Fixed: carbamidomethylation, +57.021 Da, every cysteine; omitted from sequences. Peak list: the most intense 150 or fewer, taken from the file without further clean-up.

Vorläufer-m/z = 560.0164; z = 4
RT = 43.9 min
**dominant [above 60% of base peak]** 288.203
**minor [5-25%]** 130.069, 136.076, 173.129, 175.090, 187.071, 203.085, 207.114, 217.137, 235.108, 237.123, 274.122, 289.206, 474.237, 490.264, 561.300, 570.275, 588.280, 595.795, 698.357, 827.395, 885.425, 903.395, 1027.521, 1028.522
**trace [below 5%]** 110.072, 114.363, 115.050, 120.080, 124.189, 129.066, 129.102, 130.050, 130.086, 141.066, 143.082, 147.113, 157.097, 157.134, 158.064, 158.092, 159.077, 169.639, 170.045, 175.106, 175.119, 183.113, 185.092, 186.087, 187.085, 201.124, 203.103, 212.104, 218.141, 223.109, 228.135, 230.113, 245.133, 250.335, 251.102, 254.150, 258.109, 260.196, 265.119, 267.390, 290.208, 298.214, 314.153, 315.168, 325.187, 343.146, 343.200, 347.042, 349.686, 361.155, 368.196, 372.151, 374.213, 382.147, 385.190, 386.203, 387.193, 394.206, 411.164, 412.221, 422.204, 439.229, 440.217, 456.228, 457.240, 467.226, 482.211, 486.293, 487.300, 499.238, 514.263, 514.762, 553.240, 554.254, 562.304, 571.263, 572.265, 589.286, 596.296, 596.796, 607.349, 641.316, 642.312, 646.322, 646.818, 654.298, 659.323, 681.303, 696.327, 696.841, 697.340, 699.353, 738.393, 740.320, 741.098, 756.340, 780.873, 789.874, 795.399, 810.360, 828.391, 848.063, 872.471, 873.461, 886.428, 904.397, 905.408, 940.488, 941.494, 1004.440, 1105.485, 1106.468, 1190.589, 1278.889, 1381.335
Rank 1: MAASLNAGETTYSLEHASDLR [high]
Modified residues: none
Chemical formula: C93H149N27O35S
Precursor error: -2.9 ppm
Matched intensity: 68%
Backbone bonds with an ion: 16 of 20
Protein's organism: Homo sapiens
Order taken from the database: M1-A2, G8-E9, H16-A17, S18-D19
Fragment annotation: immonium H 110.07; AG internal 129.07; immonium Y 136.08; AS-H2O internal 141.07; AA internal 143.08; y1-NH3 158.09; AS internal 159.08; SL-CO internal 173.13; a2 175.09; y1 175.12; SL-H2O internal 183.11; TT-H2O internal 185.09; NA internal 186.09; GE internal 187.07; SL internal 201.12; b2 203.09; TT internal 203.10; AAS-H2O internal 212.10; YS-CO internal 223.11; LN internal 228.14; AAS internal 230.11; y4-NH3++ 237.12; YS internal 251.10; AGE internal 258.11; TY internal 265.12; b3 274.12; y2 288.20; y2 iso1 289.21; y2 iso2 290.21; SLN internal 315.17; b4-H2O 343.15; AASL internal 343.20; y6++ 349.69; b4 361.16; NAGE internal 372.15; y3-NH3 386.20; HASD internal 411.16; b5-H2O 456.23; SLEH internal 467.23; b5 474.24; y4 490.26; y9++ 514.26; y9++ iso1 514.76; b6-H2O 570.28; b6-NH3 571.26; b6-NH3 iso1 572.27; b6 588.28; b6 iso1 589.29; y10++ 595.80; y10++ iso1 596.30; y10++ iso2 596.80; b7-H2O 641.32; y11++ 646.32; b7 659.32; y12++ 696.84; y12++ iso1 697.34; y6 698.36; y14-H2O++ 780.87; y14++ 789.87; y7 827.40; y8 940.49; y8 iso1 941.49; y9 1027.52; y9 iso1 1028.52; y10 1190.59

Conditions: Sample species: Homo sapiens. Proteolysis: trypsin. Fragmentation was done with HCD.